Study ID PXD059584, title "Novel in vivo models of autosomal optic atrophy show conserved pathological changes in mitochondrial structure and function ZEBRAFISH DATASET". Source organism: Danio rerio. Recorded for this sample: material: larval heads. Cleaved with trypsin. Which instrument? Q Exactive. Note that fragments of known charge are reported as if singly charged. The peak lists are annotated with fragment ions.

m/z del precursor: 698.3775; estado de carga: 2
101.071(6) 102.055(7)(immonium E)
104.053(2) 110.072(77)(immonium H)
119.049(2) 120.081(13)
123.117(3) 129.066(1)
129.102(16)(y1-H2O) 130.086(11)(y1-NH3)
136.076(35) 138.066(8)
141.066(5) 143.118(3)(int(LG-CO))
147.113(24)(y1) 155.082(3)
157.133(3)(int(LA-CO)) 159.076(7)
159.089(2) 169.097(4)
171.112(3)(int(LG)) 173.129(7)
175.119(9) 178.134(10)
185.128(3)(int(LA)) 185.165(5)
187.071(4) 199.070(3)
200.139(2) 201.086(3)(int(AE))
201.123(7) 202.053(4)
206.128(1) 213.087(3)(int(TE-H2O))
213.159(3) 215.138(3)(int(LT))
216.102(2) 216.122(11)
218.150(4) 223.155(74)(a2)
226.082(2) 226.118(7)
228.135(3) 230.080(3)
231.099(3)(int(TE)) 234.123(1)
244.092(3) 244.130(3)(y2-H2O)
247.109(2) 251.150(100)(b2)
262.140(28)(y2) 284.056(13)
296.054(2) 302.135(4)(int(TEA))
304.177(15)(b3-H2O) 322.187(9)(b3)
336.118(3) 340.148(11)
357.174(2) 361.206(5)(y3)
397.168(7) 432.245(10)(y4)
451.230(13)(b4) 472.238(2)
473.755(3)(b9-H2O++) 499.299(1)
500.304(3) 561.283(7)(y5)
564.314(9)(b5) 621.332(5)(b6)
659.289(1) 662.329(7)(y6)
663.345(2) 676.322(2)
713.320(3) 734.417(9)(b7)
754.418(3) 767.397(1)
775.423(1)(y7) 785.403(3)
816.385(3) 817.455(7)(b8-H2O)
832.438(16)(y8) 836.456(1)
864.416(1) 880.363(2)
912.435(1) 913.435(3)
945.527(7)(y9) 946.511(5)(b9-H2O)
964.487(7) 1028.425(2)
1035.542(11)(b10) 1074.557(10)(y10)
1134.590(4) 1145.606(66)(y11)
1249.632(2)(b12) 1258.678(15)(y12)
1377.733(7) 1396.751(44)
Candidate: HLAELGLTEAVDK (prob. 0.99)
PTMs: none
Formula: C61H102N16O21
Share of listed intensity explained: 65%
Bonds covered: 12 of 12
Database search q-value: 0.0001
Protein match: Serpin H1 (serpinh1a, A8WFU6)
Protein positions: 305-317
Precursor neutral mass: 1394.740 Da